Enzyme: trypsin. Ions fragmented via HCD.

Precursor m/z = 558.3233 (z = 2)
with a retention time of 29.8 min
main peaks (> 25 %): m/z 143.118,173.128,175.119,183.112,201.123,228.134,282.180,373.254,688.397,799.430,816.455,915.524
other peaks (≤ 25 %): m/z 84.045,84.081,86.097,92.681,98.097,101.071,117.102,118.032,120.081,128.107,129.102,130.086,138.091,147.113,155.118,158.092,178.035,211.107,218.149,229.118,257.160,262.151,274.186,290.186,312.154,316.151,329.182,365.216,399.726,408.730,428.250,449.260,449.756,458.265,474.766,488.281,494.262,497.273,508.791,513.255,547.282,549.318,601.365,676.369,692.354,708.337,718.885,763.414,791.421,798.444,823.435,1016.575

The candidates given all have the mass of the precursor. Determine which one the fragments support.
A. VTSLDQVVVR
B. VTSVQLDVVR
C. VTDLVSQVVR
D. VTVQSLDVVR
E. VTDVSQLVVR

Choice D (VTVQSLDVVR).

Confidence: confident
Peak identities: 175.12 = y1 | 274.19 = y2 | 373.25 = y3 | 488.28 = y4 | 601.37 = y5 | 688.40 = y6 | 816.46 = y7 | 408.73 = y7(2+) | 915.52 = y8 | 458.27 = y8(2+) | 1016.58 = y9 | 508.79 = y9(2+) | 201.12 = b2 | 428.25 = b4 | 158.09 = y1-NH3 | 257.16 = y2-NH3 | 798.44 = y7-H2O | 799.43 = y7-NH3 | 399.73 = y7-H2O(2+) | 449.26 = y8-H2O(2+) | 449.76 = y8-NH3(2+) | 183.11 = b2-H2O | 282.18 = b3-H2O | 497.27 = b5-H2O | 173.13 = a2 | 549.32 = p-H2O(2+) | 228.13 = internal-VQ | 229.12 = internal-LD | 316.15 = internal-SLD | 329.18 = internal-TVQ | 84.05 = Q-NH3 immonium | 86.10 = L/I immonium | 101.07 = Q immonium